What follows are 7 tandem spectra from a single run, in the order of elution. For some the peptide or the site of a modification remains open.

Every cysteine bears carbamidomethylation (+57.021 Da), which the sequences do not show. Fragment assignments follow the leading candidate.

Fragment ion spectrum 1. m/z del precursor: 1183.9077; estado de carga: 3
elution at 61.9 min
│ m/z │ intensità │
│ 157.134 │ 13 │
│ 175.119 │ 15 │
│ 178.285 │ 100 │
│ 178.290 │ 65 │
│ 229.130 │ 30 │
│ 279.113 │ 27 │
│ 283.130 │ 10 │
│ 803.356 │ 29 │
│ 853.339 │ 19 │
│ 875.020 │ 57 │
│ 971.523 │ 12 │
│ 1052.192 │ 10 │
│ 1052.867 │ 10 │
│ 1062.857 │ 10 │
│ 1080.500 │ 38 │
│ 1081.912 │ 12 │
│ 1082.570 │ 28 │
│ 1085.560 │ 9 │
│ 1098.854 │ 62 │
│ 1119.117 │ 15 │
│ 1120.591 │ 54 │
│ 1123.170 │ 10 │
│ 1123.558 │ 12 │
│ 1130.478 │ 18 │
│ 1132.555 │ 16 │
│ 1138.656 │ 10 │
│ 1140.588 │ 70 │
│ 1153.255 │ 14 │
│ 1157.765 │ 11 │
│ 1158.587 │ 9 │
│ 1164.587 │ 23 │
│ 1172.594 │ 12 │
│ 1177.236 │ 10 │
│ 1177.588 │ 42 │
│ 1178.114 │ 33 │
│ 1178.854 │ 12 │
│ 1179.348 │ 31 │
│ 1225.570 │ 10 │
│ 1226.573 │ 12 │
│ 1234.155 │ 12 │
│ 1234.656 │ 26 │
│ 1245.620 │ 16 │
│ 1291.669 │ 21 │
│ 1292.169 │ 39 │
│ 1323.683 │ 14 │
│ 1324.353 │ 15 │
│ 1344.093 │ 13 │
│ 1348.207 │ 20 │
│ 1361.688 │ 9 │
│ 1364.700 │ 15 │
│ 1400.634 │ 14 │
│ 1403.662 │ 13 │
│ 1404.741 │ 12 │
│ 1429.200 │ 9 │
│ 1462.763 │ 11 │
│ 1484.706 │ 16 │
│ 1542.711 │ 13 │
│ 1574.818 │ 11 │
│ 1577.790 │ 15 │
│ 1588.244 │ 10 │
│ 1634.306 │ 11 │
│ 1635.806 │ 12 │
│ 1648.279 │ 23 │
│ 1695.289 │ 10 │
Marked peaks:
157.134: a2
175.119: y1
971.523: y9
1085.560: y10
1098.854: y30(3+)
1172.594: y11
1344.093: y24(2+)
1400.634: y25(2+)
1542.711: y28(2+)
1588.244: b30(2+)
Best hit: ALAPLGNLIAFDVHSTDYCGDFSNPE(+14.02)GVAETVR
P(correct): 20%
Runners-up: ALAPLGNLIAFDVHSTDYCGDFSNPEGVAE(+14.02)TVR, probability 20%
The site of the modification is ambiguous.

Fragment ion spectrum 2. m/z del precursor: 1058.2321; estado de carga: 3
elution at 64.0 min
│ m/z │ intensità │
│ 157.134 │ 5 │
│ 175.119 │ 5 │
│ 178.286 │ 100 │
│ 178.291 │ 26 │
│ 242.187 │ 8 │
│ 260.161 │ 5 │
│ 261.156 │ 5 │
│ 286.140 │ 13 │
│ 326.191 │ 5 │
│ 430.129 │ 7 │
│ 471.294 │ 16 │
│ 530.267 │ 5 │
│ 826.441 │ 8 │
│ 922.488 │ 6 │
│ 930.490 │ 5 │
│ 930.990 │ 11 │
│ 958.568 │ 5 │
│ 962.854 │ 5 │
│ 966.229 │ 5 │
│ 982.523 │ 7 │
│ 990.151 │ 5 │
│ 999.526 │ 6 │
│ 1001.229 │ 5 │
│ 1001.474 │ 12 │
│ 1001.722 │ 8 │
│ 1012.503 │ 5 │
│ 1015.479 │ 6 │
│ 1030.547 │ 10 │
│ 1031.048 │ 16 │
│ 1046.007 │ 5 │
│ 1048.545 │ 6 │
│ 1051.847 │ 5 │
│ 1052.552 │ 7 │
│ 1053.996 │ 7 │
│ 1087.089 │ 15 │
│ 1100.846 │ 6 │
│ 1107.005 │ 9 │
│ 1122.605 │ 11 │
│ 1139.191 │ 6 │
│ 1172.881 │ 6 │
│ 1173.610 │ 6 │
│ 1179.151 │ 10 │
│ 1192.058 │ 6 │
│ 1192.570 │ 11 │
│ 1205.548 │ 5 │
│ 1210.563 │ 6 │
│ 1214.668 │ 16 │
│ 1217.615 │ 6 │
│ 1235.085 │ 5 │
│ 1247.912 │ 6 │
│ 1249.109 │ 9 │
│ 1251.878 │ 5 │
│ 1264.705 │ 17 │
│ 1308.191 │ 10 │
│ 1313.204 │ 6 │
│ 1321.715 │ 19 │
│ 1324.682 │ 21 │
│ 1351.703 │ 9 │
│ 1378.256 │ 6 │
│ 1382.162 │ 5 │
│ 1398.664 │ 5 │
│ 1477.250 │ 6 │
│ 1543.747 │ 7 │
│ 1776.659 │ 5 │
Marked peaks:
261.156: y2
286.140: b3
471.294: y4
530.267: b5
826.441: y14(2+)
930.490: y16(2+)
930.990: y16(2+) M+1
962.854: y26(3+)
999.526: b10
1030.547: y18(2+)
1031.048: y18(2+) M+1
1087.089: y19(2+)
1122.605: y20(2+)
1179.151: y21(2+)
1214.668: y22(2+)
1313.204: y24-17(2+)
1321.715: y24(2+)
1378.256: y25(2+)
Best hit: LGDMIDVALAISLHAPNDEIRDEIVPINK with an M+1 precursor
P(correct): 90%
Bond coverage: 12 of 28
Species: Escherichia coli
Residues the ladder does not order: L1-D3, D6-V7, S12-L13, H14-A15, P16-V25, P26-I27, N28-K29

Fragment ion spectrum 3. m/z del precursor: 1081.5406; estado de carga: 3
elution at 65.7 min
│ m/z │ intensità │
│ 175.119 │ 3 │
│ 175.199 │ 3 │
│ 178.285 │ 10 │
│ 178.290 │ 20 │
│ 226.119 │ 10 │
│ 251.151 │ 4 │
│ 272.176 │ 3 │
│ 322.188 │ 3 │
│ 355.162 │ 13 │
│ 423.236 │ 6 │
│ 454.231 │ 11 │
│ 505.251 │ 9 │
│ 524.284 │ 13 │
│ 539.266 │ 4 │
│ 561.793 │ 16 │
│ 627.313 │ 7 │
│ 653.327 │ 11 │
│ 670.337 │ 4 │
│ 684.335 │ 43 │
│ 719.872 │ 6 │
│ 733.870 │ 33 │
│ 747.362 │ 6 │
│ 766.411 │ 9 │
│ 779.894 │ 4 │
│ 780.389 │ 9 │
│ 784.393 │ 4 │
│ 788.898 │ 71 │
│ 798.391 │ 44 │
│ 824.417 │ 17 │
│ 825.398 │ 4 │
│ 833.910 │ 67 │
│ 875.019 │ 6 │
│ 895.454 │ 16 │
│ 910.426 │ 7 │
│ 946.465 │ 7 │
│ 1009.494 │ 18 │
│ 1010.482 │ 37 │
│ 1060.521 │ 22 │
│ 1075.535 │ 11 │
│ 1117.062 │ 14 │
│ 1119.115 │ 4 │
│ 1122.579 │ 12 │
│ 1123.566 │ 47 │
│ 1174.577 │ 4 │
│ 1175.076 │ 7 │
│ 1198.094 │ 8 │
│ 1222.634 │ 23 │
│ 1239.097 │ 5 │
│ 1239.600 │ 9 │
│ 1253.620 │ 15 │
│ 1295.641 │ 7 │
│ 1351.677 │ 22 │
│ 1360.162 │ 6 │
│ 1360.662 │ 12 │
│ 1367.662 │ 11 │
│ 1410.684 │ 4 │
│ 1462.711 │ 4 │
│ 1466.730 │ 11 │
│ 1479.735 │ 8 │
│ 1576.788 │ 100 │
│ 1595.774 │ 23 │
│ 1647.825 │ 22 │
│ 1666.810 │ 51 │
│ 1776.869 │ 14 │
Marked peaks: none
Best hit: no reliable match

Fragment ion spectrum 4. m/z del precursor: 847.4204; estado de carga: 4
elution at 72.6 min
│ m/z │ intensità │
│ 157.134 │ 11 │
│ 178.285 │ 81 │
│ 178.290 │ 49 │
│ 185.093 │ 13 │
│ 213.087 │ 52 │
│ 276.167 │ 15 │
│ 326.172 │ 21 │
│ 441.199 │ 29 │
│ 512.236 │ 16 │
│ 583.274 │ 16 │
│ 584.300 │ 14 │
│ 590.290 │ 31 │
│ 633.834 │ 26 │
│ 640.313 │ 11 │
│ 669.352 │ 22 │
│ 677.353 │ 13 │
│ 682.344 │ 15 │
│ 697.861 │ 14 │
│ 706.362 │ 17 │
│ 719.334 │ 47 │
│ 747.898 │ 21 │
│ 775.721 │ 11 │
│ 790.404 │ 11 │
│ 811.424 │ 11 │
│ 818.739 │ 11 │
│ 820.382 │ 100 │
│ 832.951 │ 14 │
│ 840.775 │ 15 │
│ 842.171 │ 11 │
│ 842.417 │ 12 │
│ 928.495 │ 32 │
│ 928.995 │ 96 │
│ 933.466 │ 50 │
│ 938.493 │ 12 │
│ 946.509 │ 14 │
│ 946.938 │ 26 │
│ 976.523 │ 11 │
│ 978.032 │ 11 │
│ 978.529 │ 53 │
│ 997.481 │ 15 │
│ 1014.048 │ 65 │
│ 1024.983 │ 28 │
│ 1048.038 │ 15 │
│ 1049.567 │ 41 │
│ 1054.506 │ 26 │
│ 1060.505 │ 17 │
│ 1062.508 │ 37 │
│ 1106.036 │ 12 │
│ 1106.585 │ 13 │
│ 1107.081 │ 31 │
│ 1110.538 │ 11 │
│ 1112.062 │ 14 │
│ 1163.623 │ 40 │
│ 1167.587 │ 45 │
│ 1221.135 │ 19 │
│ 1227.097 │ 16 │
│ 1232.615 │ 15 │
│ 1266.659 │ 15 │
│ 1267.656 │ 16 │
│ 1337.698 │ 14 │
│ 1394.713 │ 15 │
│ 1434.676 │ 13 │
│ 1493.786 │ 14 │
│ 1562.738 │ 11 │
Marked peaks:
276.167: y2
584.300: b10(2+)
590.290: y5
633.834: b11(2+)
669.352: b12(2+)
697.861: b13(2+)
706.362: b6
719.334: y6
811.424: b15(2+)
820.382: y7
933.466: y8
946.938: y17(2+)
997.481: b8
1024.983: y19(2+)
1054.506: b9
1060.505: y20(2+)
1062.508: y9
1106.036: b21(2+)
1167.587: b10
1227.097: b23(2+)
1232.615: y11
1266.659: b11
1267.656: b11 M+1
1337.698: b12
1394.713: b13
1434.676: y13
1493.786: b14
1562.738: y14
Best hit: KMDAFIQYGIVAGVQAMQDSGLEITEENATR with an M+1 precursor
P(correct): 99%
Bond coverage: 19 of 30
Species: Escherichia coli
Residues the ladder does not order: K1-I6, Q7-Y8, A16-M17, D19-S20, E27-A29, T30-R31

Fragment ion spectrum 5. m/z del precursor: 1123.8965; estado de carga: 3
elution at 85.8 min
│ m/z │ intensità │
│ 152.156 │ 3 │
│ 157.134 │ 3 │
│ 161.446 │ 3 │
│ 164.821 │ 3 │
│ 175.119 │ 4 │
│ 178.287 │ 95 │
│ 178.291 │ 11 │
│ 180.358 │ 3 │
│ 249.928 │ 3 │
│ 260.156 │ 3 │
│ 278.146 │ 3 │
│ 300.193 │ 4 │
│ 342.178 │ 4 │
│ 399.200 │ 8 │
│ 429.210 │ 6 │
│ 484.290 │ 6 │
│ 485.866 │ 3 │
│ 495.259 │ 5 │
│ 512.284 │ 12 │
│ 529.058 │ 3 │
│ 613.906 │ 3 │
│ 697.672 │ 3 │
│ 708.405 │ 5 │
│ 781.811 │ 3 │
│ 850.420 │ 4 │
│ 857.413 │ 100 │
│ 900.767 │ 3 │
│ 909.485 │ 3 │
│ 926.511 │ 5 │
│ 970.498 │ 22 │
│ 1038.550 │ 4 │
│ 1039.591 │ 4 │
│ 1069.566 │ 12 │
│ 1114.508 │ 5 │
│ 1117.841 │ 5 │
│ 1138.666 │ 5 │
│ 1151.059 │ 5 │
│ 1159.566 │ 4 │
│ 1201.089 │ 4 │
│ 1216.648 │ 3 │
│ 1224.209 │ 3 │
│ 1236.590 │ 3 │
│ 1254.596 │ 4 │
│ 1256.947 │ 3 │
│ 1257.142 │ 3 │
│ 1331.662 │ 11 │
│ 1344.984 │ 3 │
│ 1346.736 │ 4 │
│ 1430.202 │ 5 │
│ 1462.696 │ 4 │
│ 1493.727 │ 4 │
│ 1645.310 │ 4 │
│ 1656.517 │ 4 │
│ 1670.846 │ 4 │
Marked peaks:
175.119: y1
342.178: b3
399.200: b4
429.210: y8(2+)
484.290: a5
495.259: b5-17
512.284: b5
708.405: b7
850.420: y16(2+)
857.413: y8
909.485: b9-17
926.511: b9
970.498: y9
1039.591: b10
1069.566: y10
1138.666: b11
1331.662: y12
1670.846: b16
Best hit: NNLGIPVFAIVDTNSDPDGVDFVIPGNDDAIR
P(correct): 90%
Precursor error: +4.5 ppm
Bond coverage: 13 of 31
Species: Escherichia coli
Residues the ladder does not order: N1-L3, P6-V7, F8-A9, D12-D16, P17-V20, D21-F22, P25-I31

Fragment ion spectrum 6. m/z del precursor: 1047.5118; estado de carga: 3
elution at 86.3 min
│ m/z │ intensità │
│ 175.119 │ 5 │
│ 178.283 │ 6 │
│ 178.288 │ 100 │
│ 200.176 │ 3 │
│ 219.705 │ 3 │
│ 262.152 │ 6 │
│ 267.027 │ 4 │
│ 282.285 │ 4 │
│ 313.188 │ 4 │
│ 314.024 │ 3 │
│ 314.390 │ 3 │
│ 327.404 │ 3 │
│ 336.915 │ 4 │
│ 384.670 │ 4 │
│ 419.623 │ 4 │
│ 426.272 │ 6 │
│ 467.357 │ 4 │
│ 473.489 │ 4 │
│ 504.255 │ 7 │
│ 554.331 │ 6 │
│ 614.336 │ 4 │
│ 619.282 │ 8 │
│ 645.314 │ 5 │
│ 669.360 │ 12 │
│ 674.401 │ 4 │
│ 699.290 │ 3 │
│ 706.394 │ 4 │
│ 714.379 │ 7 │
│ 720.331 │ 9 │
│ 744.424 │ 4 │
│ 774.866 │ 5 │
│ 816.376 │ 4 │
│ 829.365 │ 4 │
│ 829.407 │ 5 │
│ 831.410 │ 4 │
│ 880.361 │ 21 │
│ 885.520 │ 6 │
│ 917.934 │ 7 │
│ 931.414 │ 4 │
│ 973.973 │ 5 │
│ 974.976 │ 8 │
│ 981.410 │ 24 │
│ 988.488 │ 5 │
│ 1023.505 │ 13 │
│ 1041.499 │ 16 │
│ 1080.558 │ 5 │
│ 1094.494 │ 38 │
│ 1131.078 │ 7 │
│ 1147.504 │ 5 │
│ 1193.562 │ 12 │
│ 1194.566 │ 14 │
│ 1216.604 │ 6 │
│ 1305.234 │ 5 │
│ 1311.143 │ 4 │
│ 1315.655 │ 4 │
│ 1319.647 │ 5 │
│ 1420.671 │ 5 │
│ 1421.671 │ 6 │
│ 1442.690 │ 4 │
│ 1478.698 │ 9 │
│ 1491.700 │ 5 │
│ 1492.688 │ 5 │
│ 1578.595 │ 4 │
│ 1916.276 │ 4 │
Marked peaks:
175.119: y1
262.152: y2
313.188: b4
426.272: b5
504.255: y4
554.331: b7
619.282: y5
645.314: y11-17(2+)
669.360: b8
720.331: y6
880.361: y7
981.410: y8
1041.499: precursor-17(3+)
1094.494: y9
1193.562: y10
1194.566: y10 M+1
1216.604: b13
1420.671: b15
1421.671: y12
1478.698: y13
1491.700: b16
Best hit: LGAALGADPATFMGM(+15.99)AGLGDLVLTCTDNQSR with an M+1 precursor
P(correct): 55%
Runners-up: LGAALGADPATFM(+15.99)GMAGLGDLVLTCTDNQSR with an M+1 precursor, probability 30%
The site of the modification is ambiguous.
Species: Escherichia coli

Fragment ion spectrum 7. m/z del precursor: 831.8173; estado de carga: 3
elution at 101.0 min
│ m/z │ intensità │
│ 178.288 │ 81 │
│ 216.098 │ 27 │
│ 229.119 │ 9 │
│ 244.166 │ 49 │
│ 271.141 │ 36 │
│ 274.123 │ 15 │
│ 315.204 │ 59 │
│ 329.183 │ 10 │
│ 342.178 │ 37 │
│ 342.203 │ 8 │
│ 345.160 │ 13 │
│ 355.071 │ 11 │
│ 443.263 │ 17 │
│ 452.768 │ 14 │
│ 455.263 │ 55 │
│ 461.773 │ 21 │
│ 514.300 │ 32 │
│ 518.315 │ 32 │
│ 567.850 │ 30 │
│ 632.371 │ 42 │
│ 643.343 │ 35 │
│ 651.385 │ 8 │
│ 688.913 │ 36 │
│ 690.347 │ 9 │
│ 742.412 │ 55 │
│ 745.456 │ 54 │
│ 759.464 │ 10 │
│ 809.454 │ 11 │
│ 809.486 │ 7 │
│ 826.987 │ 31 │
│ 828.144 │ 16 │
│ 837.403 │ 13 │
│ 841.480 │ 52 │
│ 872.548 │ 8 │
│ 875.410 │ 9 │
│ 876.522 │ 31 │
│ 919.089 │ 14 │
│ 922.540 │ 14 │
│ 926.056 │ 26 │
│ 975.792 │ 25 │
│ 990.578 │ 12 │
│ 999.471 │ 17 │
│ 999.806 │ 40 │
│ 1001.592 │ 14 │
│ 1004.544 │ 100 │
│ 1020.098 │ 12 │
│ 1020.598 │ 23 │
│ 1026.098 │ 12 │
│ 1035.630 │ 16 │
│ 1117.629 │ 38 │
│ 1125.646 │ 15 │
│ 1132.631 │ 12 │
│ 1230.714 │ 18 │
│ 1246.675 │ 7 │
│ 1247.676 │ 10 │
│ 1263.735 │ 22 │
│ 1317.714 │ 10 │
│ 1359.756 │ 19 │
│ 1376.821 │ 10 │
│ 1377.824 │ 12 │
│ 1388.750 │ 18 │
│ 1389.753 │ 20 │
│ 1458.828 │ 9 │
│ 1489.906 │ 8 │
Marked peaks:
229.119: internal-VE
244.166: y2
271.141: b2
315.204: y3
342.178: b3
342.203: internal-LVE
443.263: y4
452.768: b9-18(2+)
455.263: b4
461.773: b9(2+)
514.300: y5
518.315: b10(2+)
567.850: b11(2+)
632.371: b12(2+)
643.343: y6
651.385: b6
688.913: b13(2+)
742.412: y7
745.456: b14(2+)
809.454: b8
826.987: b15(2+)
841.480: y8
876.522: b16(2+)
922.540: b9
926.056: b17(2+)
990.578: b18(2+)
1004.544: y9
1020.098: y19(2+)
1020.598: y19(2+) M+1
1026.098: b19(2+)
1035.630: b10
1117.629: y10
1125.646: b21(2+)
1230.714: y11
1263.735: b12
1359.756: y12
1376.821: b13
1377.824: b13 M+1
1458.828: y13
1489.906: b14
Best hit: (+27.99)-NKALPVGTLLVELIYVVEAQAPK
P(correct): 30%
Runners-up: NK(+27.99)ALPVGTLLVELIYVVEAQAPK, probability 5%
The site of the modification is ambiguous.

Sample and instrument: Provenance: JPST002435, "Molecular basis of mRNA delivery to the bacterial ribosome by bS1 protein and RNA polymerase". This sample is of Escherichia coli origin. The study examines how the 30S ribosomal subunit is recruited to mRNAs by ribosomal protein bS1 and RNA polymerase, combining cryo-EM, single-molecule fluorescence and whole-cell cross-linking mass spectrometry. These runs are peptide size-exclusion fractions of one cross-linked E. coli sample enriched by RNA polymerase (RpoB) pull-down, each injected once or twice. The sample: fraction: peptide SEC fraction 6. Peptides were generated by digestion with trypsin. Fragmentation by HCD; spectra measured on Orbitrap Fusion Lumos.